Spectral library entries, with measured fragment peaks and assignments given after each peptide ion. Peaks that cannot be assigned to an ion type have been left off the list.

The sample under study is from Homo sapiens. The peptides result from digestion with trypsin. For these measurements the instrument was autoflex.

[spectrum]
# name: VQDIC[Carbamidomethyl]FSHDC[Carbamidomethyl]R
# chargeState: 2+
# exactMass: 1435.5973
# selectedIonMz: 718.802
> {335.146, 290} (y2)
> {343.162, 259} (b3)
> {395.136, 124} (int C[Carbamidomethyl]FS)
> {428.249, 238} (a4)
> {450.176, 392} (y3)
> {456.246, 217} (b4)
> {491.185, 127} (y7++)
> {587.236, 127} (y4)
> {605.237, 114} (y9++)
> {616.267, 103} (b5)
> {656.256, 117} (y5-H2O)
> {660.254, 403} (y10-H2O++)
> {669.277, 567} (y10++)
> {674.269, 630} (y5)
> {710.298, 203} (prec-NH3++)
> {710.802, 236} (prec-NH3++ isotope)
> {821.340, 708} (y6)
> {981.360, 1000} (y7)
> {1077.427, 124} (y8-NH3)
> {1102.479, 107} (b9)
> {1209.473, 594} (y9)
Probability: 0.99